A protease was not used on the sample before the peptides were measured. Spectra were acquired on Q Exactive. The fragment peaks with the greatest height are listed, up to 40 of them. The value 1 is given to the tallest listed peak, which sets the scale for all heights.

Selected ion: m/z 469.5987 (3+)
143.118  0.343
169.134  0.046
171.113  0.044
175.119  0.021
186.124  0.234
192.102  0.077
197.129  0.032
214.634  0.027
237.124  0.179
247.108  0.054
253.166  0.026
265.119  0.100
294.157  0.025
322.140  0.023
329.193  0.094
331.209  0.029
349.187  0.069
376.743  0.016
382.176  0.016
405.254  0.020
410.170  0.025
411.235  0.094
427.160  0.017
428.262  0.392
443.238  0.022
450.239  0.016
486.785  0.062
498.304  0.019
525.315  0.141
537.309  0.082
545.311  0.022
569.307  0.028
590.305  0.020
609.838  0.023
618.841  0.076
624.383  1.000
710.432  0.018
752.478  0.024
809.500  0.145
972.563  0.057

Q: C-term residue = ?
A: Valine, i.e. V.

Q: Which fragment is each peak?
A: 331.209 (y3) | 428.262 (y4) | 214.634 (y4++) | 624.383 (y6) | 752.478 (y7) | 376.743 (y7++) | 809.500 (y8) | 405.254 (y8++) | 972.563 (y9) | 486.785 (y9++) | 537.309 (y10++) | 618.841 (y11++) | 171.113 (b2) | 411.235 (y4-NH3) | 609.838 (y11-H2O++) | 143.118 (a2) | 169.134 (int. PV-CO) | 186.124 (int. GK) | 197.129 (int. PV) | 237.124 (int. YT-CO) | 247.108 (int. YT-H2O) | 265.119 (int. YT) | 322.140 (int. TYG) | 349.187 (int. YGK)

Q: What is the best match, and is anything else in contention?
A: GLYTYGKPVPGRV (near certain, 99%)

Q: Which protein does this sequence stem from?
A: Alpha-2-macroglobulin (A2M, Q7SIH1, Bos taurus), residues 252 to 264.

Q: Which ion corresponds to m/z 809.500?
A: The annotation at m/z 809.500 is y8, which stands for the last 8 residues (GKPVPGRV), charge 1+.